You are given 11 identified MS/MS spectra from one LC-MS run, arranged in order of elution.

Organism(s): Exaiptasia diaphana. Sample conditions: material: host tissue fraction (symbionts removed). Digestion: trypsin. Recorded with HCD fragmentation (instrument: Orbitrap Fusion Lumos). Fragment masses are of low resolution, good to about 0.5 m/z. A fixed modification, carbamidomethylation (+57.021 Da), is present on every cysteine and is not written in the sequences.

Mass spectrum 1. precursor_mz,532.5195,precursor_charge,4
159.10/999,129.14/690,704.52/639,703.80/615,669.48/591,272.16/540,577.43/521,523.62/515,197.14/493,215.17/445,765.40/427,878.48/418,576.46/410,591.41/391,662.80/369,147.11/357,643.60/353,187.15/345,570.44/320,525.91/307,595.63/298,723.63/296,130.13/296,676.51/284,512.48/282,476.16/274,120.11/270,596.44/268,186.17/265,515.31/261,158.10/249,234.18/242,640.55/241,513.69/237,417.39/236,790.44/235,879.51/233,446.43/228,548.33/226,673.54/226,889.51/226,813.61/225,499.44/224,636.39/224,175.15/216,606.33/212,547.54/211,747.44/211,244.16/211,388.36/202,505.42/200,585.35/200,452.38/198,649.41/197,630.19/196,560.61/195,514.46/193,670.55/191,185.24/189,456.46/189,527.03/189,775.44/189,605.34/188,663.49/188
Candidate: EIGTTTAGHKGPDDAVTLESK [99%]
Chemical formula: C89H147N25O35
Intensity explained: 20%
Source protein: 18 kDa Sin3-associated polypeptide (A0A913X0V8)
Organism: Exaiptasia diaphana
Fragment matches:
ion	m/z
y1-H2O	129.14
y1	147.11
a2	215.17
y2	234.18
a3	272.16
y4	476.16
y5	577.43
b6-H2O	585.35
y6	676.51
y7	747.44
y16++	813.61

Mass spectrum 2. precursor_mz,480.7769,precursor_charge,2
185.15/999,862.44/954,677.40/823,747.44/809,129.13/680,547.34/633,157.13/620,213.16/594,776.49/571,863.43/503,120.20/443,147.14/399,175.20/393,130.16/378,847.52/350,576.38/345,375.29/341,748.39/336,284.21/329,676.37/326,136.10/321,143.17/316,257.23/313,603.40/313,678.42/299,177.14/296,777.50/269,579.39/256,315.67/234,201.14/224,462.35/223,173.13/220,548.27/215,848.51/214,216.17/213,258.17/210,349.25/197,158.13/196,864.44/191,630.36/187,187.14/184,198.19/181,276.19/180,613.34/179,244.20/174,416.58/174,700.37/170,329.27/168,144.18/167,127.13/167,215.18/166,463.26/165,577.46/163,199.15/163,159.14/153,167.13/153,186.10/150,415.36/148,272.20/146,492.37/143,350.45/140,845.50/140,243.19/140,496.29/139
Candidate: LAVTNLSSR [99%]
Chemical formula: C40H73N13O14
Intensity explained: 31%
Source protein: RRM domain-containing protein (A0A913XGF3)
Organism: Exaiptasia diaphana
Fragment matches:
ion	m/z
a2	157.13
b2-H2O	167.13
y1	175.20
b2	185.15
y2-H2O	244.20
b3	284.21
y3	349.25
y4	462.35
y5	576.38
y5 isotope	577.46
y6	677.40
y6 isotope	678.42
y7	776.49
y7 isotope	777.50
y8	847.52
y8 isotope	848.51

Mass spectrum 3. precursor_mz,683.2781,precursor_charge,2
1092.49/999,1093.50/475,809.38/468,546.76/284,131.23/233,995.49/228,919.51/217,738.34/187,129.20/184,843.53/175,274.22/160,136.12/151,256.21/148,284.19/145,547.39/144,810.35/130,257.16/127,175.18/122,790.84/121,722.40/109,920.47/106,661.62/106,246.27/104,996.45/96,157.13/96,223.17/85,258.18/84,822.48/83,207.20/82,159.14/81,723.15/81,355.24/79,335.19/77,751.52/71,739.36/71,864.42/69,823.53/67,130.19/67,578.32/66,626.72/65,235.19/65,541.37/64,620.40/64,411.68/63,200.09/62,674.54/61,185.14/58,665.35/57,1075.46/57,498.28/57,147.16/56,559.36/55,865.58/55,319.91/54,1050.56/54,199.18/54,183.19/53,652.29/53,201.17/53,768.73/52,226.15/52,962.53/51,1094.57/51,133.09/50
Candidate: ICPWACNECR [99%]
Chemical formula: C55H84N18O17S3
Intensity explained: 51%
Source protein: ShKT domain-containing protein (A0A913XNP8)
Organism: Exaiptasia diaphana
Fragment matches:
ion	m/z
y1-H2O	157.13
imm W	159.14
y1	175.18
a2	246.27
b2-H2O	256.21
b2	274.22
y2	335.19
y7++	498.28
y8++	546.76
y4	578.32
y9++	626.72
y5	738.34
y5 isotope	739.36
y6	809.38
y6 isotope	810.35
y7	995.49
y7 isotope	996.45
y8-NH3	1075.46
y8	1092.49
y8 isotope	1093.50

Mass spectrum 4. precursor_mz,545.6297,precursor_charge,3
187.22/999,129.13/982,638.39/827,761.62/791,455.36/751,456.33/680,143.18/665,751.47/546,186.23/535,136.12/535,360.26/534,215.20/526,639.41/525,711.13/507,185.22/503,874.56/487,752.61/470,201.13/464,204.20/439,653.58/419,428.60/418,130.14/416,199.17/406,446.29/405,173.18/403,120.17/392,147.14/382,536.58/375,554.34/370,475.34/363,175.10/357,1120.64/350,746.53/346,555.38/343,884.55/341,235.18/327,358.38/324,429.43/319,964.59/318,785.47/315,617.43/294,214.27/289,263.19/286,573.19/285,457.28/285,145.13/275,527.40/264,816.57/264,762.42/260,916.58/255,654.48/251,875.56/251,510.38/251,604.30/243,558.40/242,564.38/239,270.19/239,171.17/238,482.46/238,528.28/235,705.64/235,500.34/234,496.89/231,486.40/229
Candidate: ITDGKGVNVIYDGVGK [99%]
Chemical formula: C72H119N19O24
Intensity explained: 39%
Source protein: Enoyl reductase (ER) domain-containing protein (A0A913XCW5)
Organism: Exaiptasia diaphana
Fragment matches:
ion	m/z
y1-H2O	129.13
imm Y	136.12
y1	147.14
y2-H2O	186.23
a2	187.22
y2	204.20
b2	215.20
y4	360.26
y5	475.34
b6-H2O	554.34
y6	638.39
y13++	653.58
y14++	711.13
y7	751.47
y15++	761.62
b8	785.47
b9	884.55
y9	964.59
y11	1120.64

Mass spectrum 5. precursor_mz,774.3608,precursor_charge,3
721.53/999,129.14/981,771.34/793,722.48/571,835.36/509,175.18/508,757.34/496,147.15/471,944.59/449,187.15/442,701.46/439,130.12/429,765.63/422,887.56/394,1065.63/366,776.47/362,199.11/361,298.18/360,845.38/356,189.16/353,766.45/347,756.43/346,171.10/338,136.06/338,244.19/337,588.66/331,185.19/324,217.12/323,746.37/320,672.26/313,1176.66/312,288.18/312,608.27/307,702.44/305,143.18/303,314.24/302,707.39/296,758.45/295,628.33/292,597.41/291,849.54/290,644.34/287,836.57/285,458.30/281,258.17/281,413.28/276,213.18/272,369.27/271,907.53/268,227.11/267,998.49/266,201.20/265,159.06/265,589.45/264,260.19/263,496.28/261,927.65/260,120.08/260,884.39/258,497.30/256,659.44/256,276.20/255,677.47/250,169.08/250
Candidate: TSSEDNM(+15.99)VTFQTDKGGVYVAR [90%]
Chemical formula: C97H153N27O37S
Intensity explained: 22%
Source protein: Protein DD3-3 (A0A913WQ21)
Organism: Exaiptasia diaphana
Fragment matches:
ion	m/z
imm F	120.08
imm Y	136.06
y1	175.18
b2	189.16
b3-H2O	258.17
b3	276.20
y11++	597.41
y7 or y13++	721.53
y14++	771.34
y8	849.54
b17++	907.53
y10	1065.63

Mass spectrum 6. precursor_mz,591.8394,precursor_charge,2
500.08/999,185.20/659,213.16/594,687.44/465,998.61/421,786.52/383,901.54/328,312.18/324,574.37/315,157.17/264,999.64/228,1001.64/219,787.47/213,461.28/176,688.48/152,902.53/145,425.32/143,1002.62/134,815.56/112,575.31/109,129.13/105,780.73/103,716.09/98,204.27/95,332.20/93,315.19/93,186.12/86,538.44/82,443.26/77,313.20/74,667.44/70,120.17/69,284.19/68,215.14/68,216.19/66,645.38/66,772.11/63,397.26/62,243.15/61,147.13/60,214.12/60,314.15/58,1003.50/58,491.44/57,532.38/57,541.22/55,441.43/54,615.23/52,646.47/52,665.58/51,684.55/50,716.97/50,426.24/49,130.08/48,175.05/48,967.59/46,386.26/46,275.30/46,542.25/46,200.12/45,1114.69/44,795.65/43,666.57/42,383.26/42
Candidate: IAPDVLLEQGK [99%]
Chemical formula: C53H91N13O17
Intensity explained: 60%
Source protein: Citrate synthase (A0A913X6D9)
Organism: Exaiptasia diaphana
Fragment matches:
ion	m/z
y1-H2O	129.13
y1	147.13
a2	157.17
b2	185.20
y2	204.27
y3-NH3	315.19
y3	332.20
b4	397.26
y4-H2O	443.26
y4	461.28
y9++	500.08
y5	574.37
y5 isotope	575.31
y6	687.44
y6 isotope	688.48
y7	786.52
y7 isotope	787.47
y8	901.54
y8 isotope	902.53
y9	998.61
y9 isotope	999.64

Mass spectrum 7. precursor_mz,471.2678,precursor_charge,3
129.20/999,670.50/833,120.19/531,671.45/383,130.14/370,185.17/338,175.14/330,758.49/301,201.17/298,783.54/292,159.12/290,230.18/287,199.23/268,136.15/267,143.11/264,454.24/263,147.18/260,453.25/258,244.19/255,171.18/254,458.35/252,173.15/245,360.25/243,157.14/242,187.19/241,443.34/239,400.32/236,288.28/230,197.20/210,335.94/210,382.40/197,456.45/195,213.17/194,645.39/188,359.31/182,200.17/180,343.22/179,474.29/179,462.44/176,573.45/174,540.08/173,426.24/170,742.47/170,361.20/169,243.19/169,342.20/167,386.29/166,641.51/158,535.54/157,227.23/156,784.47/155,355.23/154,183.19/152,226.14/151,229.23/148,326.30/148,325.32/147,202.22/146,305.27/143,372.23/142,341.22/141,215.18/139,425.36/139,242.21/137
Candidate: NDLSAKLPDVLAR [99%]
Chemical formula: C61H106N18O20
Intensity explained: 27%
Source protein: Sulfatase N-terminal domain-containing protein (A0A913XLN5)
Organism: Exaiptasia diaphana
Fragment matches:
ion	m/z
y1-H2O	157.14
y1	175.14
y2-NH3	229.23
b2	230.18
y6++	335.94
b3	343.22
y3	359.31
y8++	456.45
y4	458.35
y10++	535.54
y5	573.45
y6	670.50
y6 isotope	671.45
b7	742.47
y7	783.54
y7 isotope	784.47

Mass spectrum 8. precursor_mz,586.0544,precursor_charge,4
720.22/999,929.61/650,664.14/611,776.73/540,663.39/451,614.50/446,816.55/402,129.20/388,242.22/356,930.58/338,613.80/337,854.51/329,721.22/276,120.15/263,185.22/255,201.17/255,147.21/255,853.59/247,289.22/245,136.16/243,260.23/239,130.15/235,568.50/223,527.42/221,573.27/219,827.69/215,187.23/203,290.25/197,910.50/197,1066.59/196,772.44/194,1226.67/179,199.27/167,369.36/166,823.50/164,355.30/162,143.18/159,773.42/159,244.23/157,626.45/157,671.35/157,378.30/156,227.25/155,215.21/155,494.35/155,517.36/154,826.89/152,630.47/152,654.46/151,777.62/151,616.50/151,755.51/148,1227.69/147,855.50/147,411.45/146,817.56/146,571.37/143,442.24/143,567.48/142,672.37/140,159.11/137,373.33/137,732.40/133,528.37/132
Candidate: QKSDETTLLVCDKDTLAYLK [99%]
Chemical formula: C101H169N25O36S
Intensity explained: 35%
Source protein: PDZ domain-containing protein (A0A913X7D8)
Organism: Exaiptasia diaphana
Fragment matches:
ion	m/z
b2++ or y1-H2O	129.20
imm Y	136.16
y1	147.21
y2-H2O	242.22
y2	260.23
b4-NH3	442.24
y4	494.35
y10++	613.80
y11++	663.39
b6-H2O	671.35
y12++	720.22
b7-H2O	772.44
y13++	776.73
y7	823.50
y14++	826.89
y9	1066.59
y10	1226.67
y10 isotope	1227.69

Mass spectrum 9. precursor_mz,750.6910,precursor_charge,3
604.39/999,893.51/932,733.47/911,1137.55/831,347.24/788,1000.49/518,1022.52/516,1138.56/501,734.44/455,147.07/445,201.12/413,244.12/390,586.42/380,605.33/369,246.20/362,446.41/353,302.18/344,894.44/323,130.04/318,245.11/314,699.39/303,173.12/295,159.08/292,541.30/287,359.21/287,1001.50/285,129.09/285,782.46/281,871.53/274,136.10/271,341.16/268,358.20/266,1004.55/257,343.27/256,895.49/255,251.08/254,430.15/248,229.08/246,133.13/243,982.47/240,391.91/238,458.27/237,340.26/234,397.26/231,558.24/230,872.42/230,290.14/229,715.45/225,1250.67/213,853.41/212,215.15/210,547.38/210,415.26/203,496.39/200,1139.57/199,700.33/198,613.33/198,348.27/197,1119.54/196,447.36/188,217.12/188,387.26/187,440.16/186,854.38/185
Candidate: VGWDQITAELDECEGTVTVK [99%]
Chemical formula: C96H152N24O36S
Intensity explained: 61%
Source protein: Calx-beta domain-containing protein (A0A913X3T9)
Organism: Exaiptasia diaphana
Fragment matches:
ion	m/z
a2 or y1-H2O	129.09
y1	147.07
imm W	159.08
y2	246.20
b3	343.27
y3	347.24
b4-H2O	440.16
y4	446.41
b4	458.27
y5	547.38
b5 or y6-H2O	586.42
y6	604.39
y6 isotope	605.33
b6	699.39
y7-H2O	715.45
y7	733.47
y7 isotope	734.44
b7-H2O	782.46
b8-H2O	853.41
b8	871.53
y8	893.51
y8 isotope	894.44
b9-H2O	982.47
b9	1000.49
b9 isotope	1001.50
y9-H2O	1004.55
y9	1022.52
y10-H2O	1119.54
y10	1137.55
y10 isotope	1138.56
y11	1250.67

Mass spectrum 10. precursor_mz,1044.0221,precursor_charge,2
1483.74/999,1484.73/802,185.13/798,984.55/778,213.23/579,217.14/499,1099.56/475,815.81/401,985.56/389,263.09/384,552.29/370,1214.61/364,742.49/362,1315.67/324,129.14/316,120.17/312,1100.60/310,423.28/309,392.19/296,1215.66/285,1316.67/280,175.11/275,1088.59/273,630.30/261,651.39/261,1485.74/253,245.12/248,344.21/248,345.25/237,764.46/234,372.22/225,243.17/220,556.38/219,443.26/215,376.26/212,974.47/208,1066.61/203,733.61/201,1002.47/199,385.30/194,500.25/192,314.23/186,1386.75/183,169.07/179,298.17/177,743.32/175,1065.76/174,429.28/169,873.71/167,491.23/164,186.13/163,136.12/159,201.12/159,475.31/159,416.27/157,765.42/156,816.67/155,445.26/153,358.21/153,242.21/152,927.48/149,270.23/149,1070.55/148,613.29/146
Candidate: ALLEEVESELGETDNLKPT [90%]
Chemical formula: C89H147N21O36
Intensity explained: 18%
Fragment matches:
ion	m/z
y1	120.17
b2	185.13
y2	217.14
a3	270.23
b3	298.17
b5	556.38
y9	974.47
b18++	984.55
y10-NH3	1070.55

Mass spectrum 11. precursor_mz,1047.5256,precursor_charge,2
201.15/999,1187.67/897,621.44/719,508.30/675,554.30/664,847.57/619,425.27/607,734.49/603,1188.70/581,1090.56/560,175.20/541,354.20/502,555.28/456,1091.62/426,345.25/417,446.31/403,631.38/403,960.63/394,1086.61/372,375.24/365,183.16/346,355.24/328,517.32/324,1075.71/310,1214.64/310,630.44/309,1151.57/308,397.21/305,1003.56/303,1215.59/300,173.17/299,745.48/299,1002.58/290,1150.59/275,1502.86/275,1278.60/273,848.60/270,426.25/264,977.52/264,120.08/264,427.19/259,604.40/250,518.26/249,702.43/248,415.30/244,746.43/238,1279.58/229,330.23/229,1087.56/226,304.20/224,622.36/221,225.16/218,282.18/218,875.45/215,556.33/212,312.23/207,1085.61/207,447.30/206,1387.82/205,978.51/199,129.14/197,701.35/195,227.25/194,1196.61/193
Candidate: EAVDLDDNM(+15.99)DILLLYAVR [99%]
Chemical formula: C91H148N22O32S
Intensity explained: 33%
Source protein: Interferon-induced protein 44-like (A0A913Y6C7)
Organism: Exaiptasia diaphana
Fragment matches:
ion	m/z
a2	173.17
y1	175.20
b2-H2O	183.16
b2	201.15
b3-H2O	282.18
y3	345.25
b4-H2O	397.21
b4	415.30
y4	508.30
y5-NH3	604.40
y5	621.44
y5 isotope	622.36
y6	734.49
y7	847.57
y7 isotope	848.60
y8	960.63
y9	1075.71